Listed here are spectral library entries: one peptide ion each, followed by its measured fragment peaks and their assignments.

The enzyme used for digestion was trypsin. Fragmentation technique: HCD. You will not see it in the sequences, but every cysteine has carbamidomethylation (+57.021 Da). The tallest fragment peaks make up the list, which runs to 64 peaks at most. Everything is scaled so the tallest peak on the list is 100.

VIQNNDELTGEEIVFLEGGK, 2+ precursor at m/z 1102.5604
150.782 5
158.089 5
170.423 5
175.119 6
185.165 28 a2
186.125 6 y2-H2O
199.180 6
213.160 27 b2
216.612 6
225.097 6
226.081 8 int. EGG-H2O
242.150 15 int. IQ
243.110 10 int. QN
244.092 8 int. EGG
261.157 60 y3
326.172 6
341.219 27 b3
343.162 9
372.188 26 y4-H2O
390.199 52 y4
455.154 12
456.141 7
472.181 14 int. QNND
503.283 61 y5
567.182 11
584.196 10
650.348 100 y6
749.423 61 y7
796.347 11 b7-NH3
813.369 9 b7
991.541 31 y9
1006.527 9
1177.618 91 y11
1262.618 24
1278.657 76 y12
1280.653 26
1286.603 10
1329.590 10
1343.658 13
1391.734 31 y13
1392.736 40 y13 isotope
1450.691 29
1520.780 15 y14
1563.782 10
1570.275 10
1635.835 14 y15
1750.839 15
1864.893 12
Match probability: 99%

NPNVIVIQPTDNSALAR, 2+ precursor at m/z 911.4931
140.228 7
170.773 9
175.119 17 y1
189.736 9
212.102 26 b2
282.352 9
326.147 20 b3
373.138 12
408.185 17 b4-NH3
425.216 49 b4
538.305 28 b5
631.352 21 y6
743.800 13
814.636 15
901.930 55
944.485 90 y9
1007.533 15
1055.507 21 y10-NH3
1072.530 47 y10
1184.514 17
1185.629 79 y11
1186.616 45
1284.686 100 y12
1397.784 57 y13
1398.773 63
1637.004 17
Match probability: 99%

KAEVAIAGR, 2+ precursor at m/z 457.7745
142.086 7
147.112 21
155.118 7
158.092 4 y1-NH3
175.119 30 y1
183.113 13 b2-NH3
186.087 8
187.107 76
200.139 5 b2
205.064 4
217.133 24
228.097 6
253.166 17
257.123 4
266.161 9
270.193 4
283.166 5
284.171 20
286.151 14 y3-NH3
292.097 4
300.156 6 int. AEV
303.177 43 y3
311.172 5 b3-H2O
353.188 14
362.948 4
371.190 4 int. AEVA
371.230 4
381.698 7
385.217 4 y8-NH3++
397.221 6
399.196 5
400.202 5
400.259 5
402.204 6
402.247 44
404.182 5
416.259 8 y4
416.709 5
425.213 20
426.203 15
443.203 4
449.261 8 p-NH3++
471.195 6
485.971 4
487.297 41 y5
520.240 5
545.332 6
565.309 14
586.368 38 y6
599.297 21
607.273 24
617.301 40
622.331 96
633.326 6
671.270 7
690.348 8
715.408 73 y7
731.391 7
754.349 21
786.446 100 y8
788.461 6
796.438 5
803.405 7
818.347 8
Match probability: 99%

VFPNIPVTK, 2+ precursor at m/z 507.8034
147.113 11 y1
159.092 2
167.081 1
169.133 5 int. PV-CO
173.128 1 int. VT-CO
175.119 1
184.070 1
184.109 3 int. PN-CO
187.107 2
197.128 7 int. PV
199.180 1
201.123 6 int. VT
202.082 1
204.133 2
212.103 43 int. PN
217.081 2
217.136 2
219.149 70 a2
226.154 1
229.117 1
230.077 6
230.149 5 y2-H2O
245.129 1 int. FP
247.144 9 b2
248.161 26 y2
280.166 6 int. PVT-H2O
297.191 4
298.142 2
298.176 7 int. PVT
308.161 1
316.187 2
325.187 24 int. PNI
342.704 1
343.163 1
347.229 2 y3
376.222 7 y7-NH3++
384.734 64 y7++
394.246 2
420.994 2
422.241 5 int. PNIP
426.272 6 y4-H2O
444.230 2
444.281 100 y4
458.269 2 y8++
458.768 5
493.313 2
504.283 1
521.310 6 int. PNIPV
539.359 2 y5-H2O
557.364 23 y5
594.362 2
607.305 1
622.360 5
654.386 2 y6-NH3
660.348 2
671.408 32 y6
673.423 2
684.406 2
750.454 2 y7-H2O
751.441 2 y7-NH3
768.460 81 y7
771.390 2
860.469 2
861.468 2
Match probability: 99%

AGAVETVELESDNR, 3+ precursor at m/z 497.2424
144.080 17
147.112 8
155.081 4
173.128 18
175.119 26 y1
197.128 13
199.107 15
199.180 7
200.103 18 b3
201.123 8
215.138 18
227.102 16
229.117 8
234.124 5
241.129 7
243.133 7
258.155 8
271.176 6 a4
272.135 7 y2-NH3
289.161 80 y2
299.171 8 b4
312.155 6 int. VET-H2O
329.145 5
330.165 5 int. VET
341.147 5
382.208 7
383.196 5
387.270 7
398.224 7
404.187 6 y3
407.226 48
428.211 5 b5
441.210 6
483.256 5
491.219 60 y4
511.253 20 b6-H2O
529.265 6 b6
538.302 5
553.303 25
581.303 100
581.390 7
587.352 66
595.301 5
602.255 21 y5-H2O
610.320 14 b7-H2O
614.306 6
615.321 6
620.263 75 y5
652.378 29
680.374 55
684.293 6
698.381 6
716.397 37
733.343 42 y6
757.373 5 b8
764.395 6
765.398 18
766.401 21
797.417 7
813.445 64
844.379 6 y7-H2O
862.385 30 y7
961.463 5 y8
1129.145 5
Match probability: 99%